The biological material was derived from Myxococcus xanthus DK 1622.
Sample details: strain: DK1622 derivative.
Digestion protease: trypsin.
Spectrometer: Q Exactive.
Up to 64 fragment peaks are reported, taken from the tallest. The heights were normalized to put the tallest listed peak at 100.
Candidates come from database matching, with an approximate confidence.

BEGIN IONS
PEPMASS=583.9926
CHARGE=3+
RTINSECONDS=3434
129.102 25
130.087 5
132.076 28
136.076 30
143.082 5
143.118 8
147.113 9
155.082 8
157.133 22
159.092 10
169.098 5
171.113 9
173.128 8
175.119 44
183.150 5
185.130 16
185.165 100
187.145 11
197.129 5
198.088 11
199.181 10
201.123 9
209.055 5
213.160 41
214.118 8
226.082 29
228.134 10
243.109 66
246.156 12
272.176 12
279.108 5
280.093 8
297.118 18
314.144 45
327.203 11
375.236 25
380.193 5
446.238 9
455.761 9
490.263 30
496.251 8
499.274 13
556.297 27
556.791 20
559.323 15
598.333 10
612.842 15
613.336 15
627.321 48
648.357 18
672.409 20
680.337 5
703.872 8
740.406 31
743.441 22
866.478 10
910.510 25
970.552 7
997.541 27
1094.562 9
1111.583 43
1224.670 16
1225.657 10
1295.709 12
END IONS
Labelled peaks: y1 = 175.12, y3 = 375.24, y4 = 490.26, y5 = 627.32, y6 = 740.41, y8 = 910.51, y8²⁺ = 455.76, y9 = 997.54, y9²⁺ = 499.27, y10 = 1111.58, y10²⁺ = 556.30, y11 = 1224.67, y11²⁺ = 612.84, y12 = 1295.71, y12²⁺ = 648.36, b2 = 213.16, b3 = 327.20, y10-NH3 = 1094.56, y13-NH3²⁺ = 703.87, a2 = 185.17, internal GL-CO = 143.12, internal AI-CO = 157.13, internal GL = 171.11, internal SL-CO = 173.13, internal AI = 185.13, internal SL = 201.12, internal VN = 214.12, internal IN = 228.13, internal NQ = 243.11, internal NQA = 314.14
Peptide matches:
  LVNQAINSGLLHDSLR, probability 0.99
PTMs: none | Chemical formula: C75H128N24O24 | Precursor error: +1.5 ppm | Intensity explained: 65% | From protein: Uncharacterized protein (MXAN_1148, Q1DD65) | Protein positions: 280-295 | Protein's organism: Myxococcus xanthus | Order taken from the database: L1-V2, G9-L10, S14-L15